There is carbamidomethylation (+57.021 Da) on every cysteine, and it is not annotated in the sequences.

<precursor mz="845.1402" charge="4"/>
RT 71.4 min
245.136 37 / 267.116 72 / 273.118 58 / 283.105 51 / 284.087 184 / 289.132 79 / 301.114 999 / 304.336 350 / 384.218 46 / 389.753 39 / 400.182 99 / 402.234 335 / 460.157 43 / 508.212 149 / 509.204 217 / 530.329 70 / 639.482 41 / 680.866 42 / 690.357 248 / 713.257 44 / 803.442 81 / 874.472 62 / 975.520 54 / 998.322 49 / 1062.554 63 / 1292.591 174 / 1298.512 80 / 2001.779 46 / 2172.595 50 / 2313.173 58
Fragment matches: 402.234 y4; 530.329 y5; 690.357 y6; 803.442 y7; 874.472 y8; 975.520 y9; 1062.554 y10; 1292.591 y12; 301.114 b3; 400.182 b4; 384.218 y4-H2O; 283.105 b3-H2O; 284.087 b3-NH3; 273.118 a3; 289.132 int CK
What it could be:
  NDAVYMEDEAWRSEYILDDSTAICKPASK [90%]
Modified residues: only the fixed ones
Elemental formula: C145H221N37O52S2
Precursor mass error: +2.6 ppm
Cleavages seen: 10 of 28
Observed mass: 3376.532 Da

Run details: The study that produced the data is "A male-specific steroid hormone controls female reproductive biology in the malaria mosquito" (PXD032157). The sample analysed here came from Anopheles gambiae str. PEST. The study asks which steroid hormones control female post-mating biology in Anopheles gambiae and identifies a male-specific ecdysteroid (3D20E) and its activating phosphatase. For proteomics, 15N-labelled virgin females were mated to unlabelled males, and female atria were collected at 3, 12 and 24 hours post-mating, alongside virgin atria and virgin male accessory glands, to identify male ejaculate proteins. Soluble (supernatant) and insoluble (pellet) fractions were analysed separately. The proteins had been digested by trypsin. Spectra were acquired by HCD fragmentation; the instrument was Q Exactive HF.